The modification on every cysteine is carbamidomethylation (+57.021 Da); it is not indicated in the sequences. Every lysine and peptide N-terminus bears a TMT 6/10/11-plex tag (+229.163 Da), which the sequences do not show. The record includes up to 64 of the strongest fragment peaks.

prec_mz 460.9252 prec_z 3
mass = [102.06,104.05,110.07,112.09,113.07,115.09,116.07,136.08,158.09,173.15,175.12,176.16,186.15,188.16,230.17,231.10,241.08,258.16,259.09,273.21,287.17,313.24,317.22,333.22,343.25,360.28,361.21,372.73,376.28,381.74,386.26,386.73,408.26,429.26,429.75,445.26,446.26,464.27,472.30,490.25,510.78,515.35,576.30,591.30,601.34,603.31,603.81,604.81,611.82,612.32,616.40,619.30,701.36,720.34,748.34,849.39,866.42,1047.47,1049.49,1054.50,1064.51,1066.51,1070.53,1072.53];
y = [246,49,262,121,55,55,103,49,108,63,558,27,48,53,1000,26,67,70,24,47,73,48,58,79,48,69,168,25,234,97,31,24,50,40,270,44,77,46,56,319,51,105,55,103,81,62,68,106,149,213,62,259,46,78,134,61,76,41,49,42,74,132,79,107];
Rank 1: MEEETKR, probability 0.99
Elemental formula: C52[13C]8H103N13[15N]2O19S
Cleavages seen: 6 of 6
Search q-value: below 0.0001
Measured neutral mass: 1379.754 Da
Stretches of unproven order: none
Peak assignments: y1 at 175.12 | y3²⁺ at 317.22 | y4²⁺ at 381.74 | y5²⁺ at 446.26 | y6²⁺ at 510.78 | b1 at 361.21 | b2 at 490.25 | b3 at 619.30 | b4 at 748.34 | b5 at 849.39 | y1-NH3 at 158.09 | y2-NH3 at 515.35 | y3-NH3 at 616.40 | y4-H2O²⁺ at 372.73 | a1 at 333.22 | a3 at 591.30 | a4 at 720.34 | imm(E) at 102.06 | imm(M) at 104.05 | imm(R-NH3) at 112.09 | tag ion at 230.17

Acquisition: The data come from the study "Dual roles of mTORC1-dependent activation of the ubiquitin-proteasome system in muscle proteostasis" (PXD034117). Species of origin: Mus musculus. Experimental condition: material: skeletal muscle. Digested with trypsin. The mass spectrometer used for acquisition was Q Exactive HF.